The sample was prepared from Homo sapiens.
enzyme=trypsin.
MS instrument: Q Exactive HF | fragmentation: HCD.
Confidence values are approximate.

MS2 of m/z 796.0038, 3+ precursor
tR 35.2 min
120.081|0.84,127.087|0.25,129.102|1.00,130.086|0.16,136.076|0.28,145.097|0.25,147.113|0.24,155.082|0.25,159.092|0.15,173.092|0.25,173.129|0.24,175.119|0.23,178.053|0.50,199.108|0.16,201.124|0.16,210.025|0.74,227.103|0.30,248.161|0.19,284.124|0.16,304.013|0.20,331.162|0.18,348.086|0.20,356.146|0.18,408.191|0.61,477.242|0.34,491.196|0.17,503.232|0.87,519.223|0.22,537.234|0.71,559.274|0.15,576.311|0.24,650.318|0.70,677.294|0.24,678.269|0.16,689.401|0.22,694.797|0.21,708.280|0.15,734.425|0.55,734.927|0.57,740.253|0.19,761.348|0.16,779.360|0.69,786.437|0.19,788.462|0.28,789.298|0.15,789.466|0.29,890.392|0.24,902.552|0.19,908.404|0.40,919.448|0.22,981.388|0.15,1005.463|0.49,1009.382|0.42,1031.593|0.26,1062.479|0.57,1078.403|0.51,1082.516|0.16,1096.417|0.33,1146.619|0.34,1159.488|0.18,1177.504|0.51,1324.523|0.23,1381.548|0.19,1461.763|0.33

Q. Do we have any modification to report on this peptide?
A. Yes (carbamidomethylation on C5 and carbamidomethylation on C19).

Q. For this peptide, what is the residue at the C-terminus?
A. Lysine, symbol K.

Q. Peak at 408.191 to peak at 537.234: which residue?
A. The distance between the peaks is 129.043, which fits the residue mass of glutamate (E), 129.043.

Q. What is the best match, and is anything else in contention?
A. ATFGC(+57.02)HDGYSLDGPEEIEC(+57.02)TK
Posterior probability: 99%

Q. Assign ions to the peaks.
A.
mz,ion
120.081,imm F
129.102,y1-H2O
130.086,y1-NH3
136.076,imm Y
145.097,a2
147.113,y1
155.082,b2-H2O
173.092,b2
173.129,SL-CO internal
199.108,PE-CO internal
201.124,SL internal
227.103,PE internal
248.161,y2
284.124,GPE internal
356.146,PEE internal
408.191,y3
503.232,y8++
519.223,y4-H2O
537.234,y4
650.318,y5
761.348,y6-H2O
779.360,y6
789.298,b7
890.392,y7-H2O
908.404,y7
981.388,a9
1005.463,y8
1009.382,b9
1062.479,y9
1078.403,b10-H2O
1096.417,b10
1159.488,y10-H2O
1177.504,y10
1324.523,b12
1381.548,b13

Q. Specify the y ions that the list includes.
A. y1, y2, y3, y4, y5, y6, y7, y8, y9 and y10.

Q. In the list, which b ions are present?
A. b2, b7, b9, b10, b12 and b13.